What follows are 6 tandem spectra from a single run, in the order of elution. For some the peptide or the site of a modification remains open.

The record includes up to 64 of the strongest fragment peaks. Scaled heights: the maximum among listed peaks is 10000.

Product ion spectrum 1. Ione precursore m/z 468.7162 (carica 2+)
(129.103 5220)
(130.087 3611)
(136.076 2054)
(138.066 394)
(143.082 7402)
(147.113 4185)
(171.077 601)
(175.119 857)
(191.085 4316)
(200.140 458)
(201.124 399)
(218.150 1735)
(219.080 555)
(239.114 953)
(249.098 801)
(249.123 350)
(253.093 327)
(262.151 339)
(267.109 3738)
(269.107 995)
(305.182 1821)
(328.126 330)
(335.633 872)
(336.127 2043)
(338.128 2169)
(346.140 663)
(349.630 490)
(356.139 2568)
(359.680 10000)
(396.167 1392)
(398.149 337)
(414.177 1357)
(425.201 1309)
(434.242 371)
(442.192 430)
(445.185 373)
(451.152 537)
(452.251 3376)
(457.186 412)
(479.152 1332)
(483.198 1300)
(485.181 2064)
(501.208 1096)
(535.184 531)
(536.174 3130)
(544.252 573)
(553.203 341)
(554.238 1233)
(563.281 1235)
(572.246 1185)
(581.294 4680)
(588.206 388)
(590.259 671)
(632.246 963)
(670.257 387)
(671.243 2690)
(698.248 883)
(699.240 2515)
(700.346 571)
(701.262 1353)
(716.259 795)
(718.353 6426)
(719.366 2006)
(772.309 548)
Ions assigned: 147.113 y_1 +K; 218.150 y_2 +A; 305.182 y_3 +S; 452.251 y_4 +F; 581.294 y_5 +E; 718.353 y_6 +H; 359.680 y_6++; 425.201 y_7++ +M; 219.080 b_2 +SM; 356.139 b_3 +H; 485.181 b_4 +E; 632.246 b_5 +F; 129.103 y_1-H2O; 130.087 y_1-NH3; 200.140 y_2-H2O; 201.124 y_2-NH3; 434.242 y_4-H2O; 563.281 y_5-H2O; 700.346 y_6-H2O; 338.128 b_3-H2O; 772.309 b_7-H2O; 191.085 a_2; 457.186 a_4; 239.114 int(HE-CO); 249.098 int(HE-H2O); 267.109 int(HE); 269.107 int(MH); 396.167 int(HEF-H2O); 398.149 int(MHE); 414.177 int(HEF); 501.208 int(HEFS)
Leading candidate: SMHEFSAK
Confidence: very high, 99%
PTMs: none; Chemical formula: C40H61N11O13S; Monoisotopic mass: 935.4171 Da; Precursor mass error: +0.8 ppm; Species: Homo sapiens; Observed mass: 935.418 Da

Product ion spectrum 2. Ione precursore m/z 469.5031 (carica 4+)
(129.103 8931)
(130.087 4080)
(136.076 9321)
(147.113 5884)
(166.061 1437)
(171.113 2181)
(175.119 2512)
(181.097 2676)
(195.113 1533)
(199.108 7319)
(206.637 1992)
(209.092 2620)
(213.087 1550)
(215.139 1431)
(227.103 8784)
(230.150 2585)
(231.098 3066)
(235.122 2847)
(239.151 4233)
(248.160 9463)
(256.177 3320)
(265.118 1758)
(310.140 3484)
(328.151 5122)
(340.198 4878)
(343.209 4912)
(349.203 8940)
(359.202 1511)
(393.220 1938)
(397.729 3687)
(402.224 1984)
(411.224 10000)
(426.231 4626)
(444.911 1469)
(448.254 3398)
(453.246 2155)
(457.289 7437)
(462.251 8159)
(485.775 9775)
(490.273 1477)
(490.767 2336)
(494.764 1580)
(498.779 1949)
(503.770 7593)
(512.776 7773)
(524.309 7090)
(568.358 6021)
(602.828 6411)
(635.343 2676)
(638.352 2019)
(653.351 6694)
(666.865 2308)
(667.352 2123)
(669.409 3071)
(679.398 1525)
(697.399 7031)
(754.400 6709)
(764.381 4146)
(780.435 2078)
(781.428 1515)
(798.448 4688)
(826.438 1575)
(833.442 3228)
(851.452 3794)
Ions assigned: 147.113 y_1 +K; 248.160 y_2 +T; 411.224 y_3 +Y; 524.309 y_4 +L; 653.351 y_5 +E; 754.400 y_6 +T; 851.452 y_7 +P; 426.231 y_7++; 256.177 b_2 +VR; 343.209 b_3 +S; 568.358 b_5 +PK; 697.399 b_6 +E; 349.203 b_6++; 397.729 b_7++ +P; 462.251 b_8++ +E; 512.776 b_9++ +T; 129.103 y_1-H2O; 130.087 y_1-NH3; 230.150 y_2-H2O; 635.343 y_5-H2O; 833.442 y_7-H2O; 239.151 b_2-NH3; 340.198 b_6-H2O++; 453.246 b_8-H2O++; 503.770 b_9-H2O++; 669.409 a_6; 171.113 int(TP-CO); 181.097 int(TP-H2O); 199.108 int(TP); 209.092 int(EP-H2O); 213.087 int(ET-H2O); 227.103 int(EP); 231.098 int(ET); 265.118 int(YT); 310.140 int(PET-H2O); 328.151 int(PET); 136.076 Y immonium
Leading candidate: VRSPKEPETPTELYTK
Confidence: very high, 99%
PTMs: none; Chemical formula: C83H135N21O28; Monoisotopic mass: 1873.9785 Da; Precursor mass error: +2.5 ppm; Species: Homo sapiens; Observed mass: 1873.983 Da

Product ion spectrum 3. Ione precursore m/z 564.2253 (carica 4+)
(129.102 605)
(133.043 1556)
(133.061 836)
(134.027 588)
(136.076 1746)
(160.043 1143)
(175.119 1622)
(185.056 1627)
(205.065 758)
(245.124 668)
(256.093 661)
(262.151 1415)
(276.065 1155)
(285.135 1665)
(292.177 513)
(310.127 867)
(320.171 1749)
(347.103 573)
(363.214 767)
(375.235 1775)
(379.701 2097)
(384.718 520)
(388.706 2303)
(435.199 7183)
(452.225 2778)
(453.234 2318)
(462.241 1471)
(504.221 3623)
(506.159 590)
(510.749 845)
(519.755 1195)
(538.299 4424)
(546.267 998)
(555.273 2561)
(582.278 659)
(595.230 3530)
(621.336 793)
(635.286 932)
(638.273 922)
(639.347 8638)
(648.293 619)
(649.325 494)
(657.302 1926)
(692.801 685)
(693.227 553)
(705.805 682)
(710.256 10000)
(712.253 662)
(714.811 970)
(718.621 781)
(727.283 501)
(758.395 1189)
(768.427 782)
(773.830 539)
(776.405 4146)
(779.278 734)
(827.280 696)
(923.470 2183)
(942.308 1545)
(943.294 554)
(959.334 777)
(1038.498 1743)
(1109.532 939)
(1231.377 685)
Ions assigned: 175.119 y_1 +R; 262.151 y_2 +S; 375.235 y_3 +L; 538.299 y_4 +Y; 639.347 y_5 +T; 776.405 y_6 +H; 388.706 y_6++; 923.470 y_7 +F; 462.241 y_7++; 1038.498 y_8 +D; 519.755 y_8++; 1109.532 y_9 +A; 555.273 y_9++; 635.286 y_10++ +C(cam); 692.801 y_11++ +D; 320.171 b_2 +RY; 435.199 b_3 +D; 595.230 b_4 +C(cam); 710.256 b_5 +D; 245.124 y_2-NH3; 621.336 y_5-H2O; 758.395 y_6-H2O; 379.701 y_6-H2O++; 453.234 y_7-H2O++; 510.749 y_8-H2O++; 546.267 y_9-H2O++; 693.227 b_5-NH3; 292.177 a_2; 276.065 int(DC(cam)); 285.135 int(FH); 347.103 int(DC(cam)A); 133.043 C(cam) immonium; 136.076 Y immonium
Leading candidate: RYDC(cam)DC(cam)DC(cam)ADFHTYLSR
Confidence: very high, 99%
PTMs: carbamidomethylation on C4, carbamidomethylation on C6 and carbamidomethylation on C8; Chemical formula: C92H132N28O33S3; Monoisotopic mass: 2252.8674 Da; Precursor mass error: +2.1 ppm; Species: Homo sapiens; Observed mass: 2252.872 Da

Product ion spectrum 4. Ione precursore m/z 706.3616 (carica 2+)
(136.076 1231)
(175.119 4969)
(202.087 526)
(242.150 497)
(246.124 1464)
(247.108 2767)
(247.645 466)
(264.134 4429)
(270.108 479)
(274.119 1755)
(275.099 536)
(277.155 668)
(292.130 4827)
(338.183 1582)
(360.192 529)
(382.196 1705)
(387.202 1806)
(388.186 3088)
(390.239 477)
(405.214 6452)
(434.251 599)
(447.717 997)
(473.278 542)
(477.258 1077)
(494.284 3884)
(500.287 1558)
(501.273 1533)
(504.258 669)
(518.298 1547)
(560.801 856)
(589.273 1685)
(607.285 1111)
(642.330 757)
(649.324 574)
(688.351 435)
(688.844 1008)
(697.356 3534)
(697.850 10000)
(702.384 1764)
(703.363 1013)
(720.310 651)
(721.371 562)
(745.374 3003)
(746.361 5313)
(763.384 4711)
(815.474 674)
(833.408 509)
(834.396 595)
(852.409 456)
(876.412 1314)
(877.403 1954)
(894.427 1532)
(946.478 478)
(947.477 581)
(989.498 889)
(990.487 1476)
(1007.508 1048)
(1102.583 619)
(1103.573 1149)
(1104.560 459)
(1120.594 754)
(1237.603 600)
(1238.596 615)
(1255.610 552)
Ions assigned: 175.119 y_1 +R; 494.284 y_3 +YR; 763.384 y_6 +PGD; 382.196 y_6++; 894.427 y_7 +M; 447.717 y_7++; 1007.508 y_8 +L; 504.258 y_8++; 1120.594 y_9 +L; 560.801 y_9++; 642.330 y_10++ +Y; 292.130 b_2 +QY; 405.214 b_3 +L; 518.298 b_4 +L; 1237.603 b_10; 477.258 y_3-NH3; 745.374 y_6-H2O; 746.361 y_6-NH3; 876.412 y_7-H2O; 877.403 y_7-NH3; 989.498 y_8-H2O; 990.487 y_8-NH3; 1102.583 y_9-H2O; 1103.573 y_9-NH3; 274.119 b_2-H2O; 387.202 b_3-H2O; 388.186 b_3-NH3; 500.287 b_4-H2O; 501.273 b_4-NH3; 264.134 a_2; 697.356 parent-H2O++; 697.850 parent-NH3++; 270.108 int(PGD); 277.155 int(YL); 390.239 int(YLL); 589.273 int(PGDYR); 136.076 Y immonium; 1238.596 b_10 isotope
Leading candidate: QYLLMPGDYRR
Confidence: high, 95%
PTMs: none; Chemical formula: C63H98N18O17S; Monoisotopic mass: 1410.7078 Da; Precursor mass error: +0.6 ppm; Species: Homo sapiens; Observed mass: 1410.709 Da

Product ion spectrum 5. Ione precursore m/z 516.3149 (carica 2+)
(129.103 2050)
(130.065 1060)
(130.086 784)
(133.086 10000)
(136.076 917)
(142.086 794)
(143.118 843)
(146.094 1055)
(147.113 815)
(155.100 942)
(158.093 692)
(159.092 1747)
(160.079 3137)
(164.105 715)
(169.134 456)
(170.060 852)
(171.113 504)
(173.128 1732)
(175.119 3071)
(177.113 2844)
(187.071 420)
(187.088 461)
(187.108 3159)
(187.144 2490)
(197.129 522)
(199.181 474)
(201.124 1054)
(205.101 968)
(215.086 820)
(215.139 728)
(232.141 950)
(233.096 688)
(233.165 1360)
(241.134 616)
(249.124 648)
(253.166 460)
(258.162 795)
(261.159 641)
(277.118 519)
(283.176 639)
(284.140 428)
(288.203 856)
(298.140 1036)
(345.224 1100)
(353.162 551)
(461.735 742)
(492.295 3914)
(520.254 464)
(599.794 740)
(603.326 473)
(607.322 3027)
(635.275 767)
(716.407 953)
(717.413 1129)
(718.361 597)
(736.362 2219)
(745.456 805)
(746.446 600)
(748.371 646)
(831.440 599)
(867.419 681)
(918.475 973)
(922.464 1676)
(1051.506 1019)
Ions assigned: no ion series assigned
Leading candidate: unknown
Observed mass: 1030.615 Da

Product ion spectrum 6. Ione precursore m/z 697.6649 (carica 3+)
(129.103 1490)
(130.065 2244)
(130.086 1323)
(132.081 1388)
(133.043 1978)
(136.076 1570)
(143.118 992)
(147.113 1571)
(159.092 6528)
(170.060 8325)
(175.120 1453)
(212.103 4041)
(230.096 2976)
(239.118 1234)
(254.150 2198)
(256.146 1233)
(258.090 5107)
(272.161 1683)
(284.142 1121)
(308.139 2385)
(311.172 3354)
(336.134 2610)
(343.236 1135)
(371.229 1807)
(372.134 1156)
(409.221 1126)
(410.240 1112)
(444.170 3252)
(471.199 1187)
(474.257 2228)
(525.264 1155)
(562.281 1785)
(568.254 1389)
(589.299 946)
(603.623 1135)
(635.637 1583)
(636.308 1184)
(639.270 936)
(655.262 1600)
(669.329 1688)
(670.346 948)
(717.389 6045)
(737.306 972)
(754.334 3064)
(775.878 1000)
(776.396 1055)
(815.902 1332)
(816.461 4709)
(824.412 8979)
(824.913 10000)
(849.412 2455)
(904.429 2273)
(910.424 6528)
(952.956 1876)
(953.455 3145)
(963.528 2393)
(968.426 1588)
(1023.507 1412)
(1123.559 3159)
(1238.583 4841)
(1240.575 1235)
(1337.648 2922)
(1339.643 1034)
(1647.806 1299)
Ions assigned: 147.113 y_1 +K; 474.257 y_4 +PTE; 717.389 y_6 +SR; 816.461 y_7 +V; 963.528 y_8 +F; 1123.559 y_9 +C(cam); 562.281 y_9++; 1238.583 y_10 +D; 1337.648 y_11 +V; 669.329 y_11++; 775.878 y_13++ +NV; 1647.806 y_14 +P; 824.412 y_14++; 904.429 y_15++ +C(cam); 952.956 y_16++ +P; 635.637 y_16+++; 284.142 b_2 +WP; 444.170 b_3 +C(cam); 655.262 b_5 +PN; 754.334 b_6 +V; 968.426 b_8 +VD; 129.103 y_1-H2O; 130.086 y_1-NH3; 815.902 y_14-NH3++; 737.306 b_6-NH3; 256.146 a_2; 212.103 int(PN); 230.096 int(PC(cam)-CO); 258.090 int(PC(cam)); 311.172 int(PNV); 372.134 int(C(cam)PN); 410.240 int(PNVV); 471.199 int(C(cam)PNV); 525.264 int(PNVVD); 568.254 int(PC(cam)PNV); 133.043 C(cam) immonium; 159.092 W immonium; 824.913 y_14++ isotope; 953.455 y_16++ isotope
Leading candidate: WPC(cam)PNVVDC(cam)FVSRPTEK
Confidence: very high, 99%
PTMs: carbamidomethylation on C3 and carbamidomethylation on C9; Chemical formula: C92H139N25O27S2; Monoisotopic mass: 2089.9714 Da; Precursor mass error: +0.7 ppm; Species: Homo sapiens; Observed mass: 2089.973 Da

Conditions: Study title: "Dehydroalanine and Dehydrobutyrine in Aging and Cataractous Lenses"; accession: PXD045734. Origin (species): Homo sapiens. Sample details: material: lens fiber cells; extract: urea-insoluble fraction. Digestion of the proteins employed trypsin. The instrument was Q Exactive, and the fragmentation method was HCD.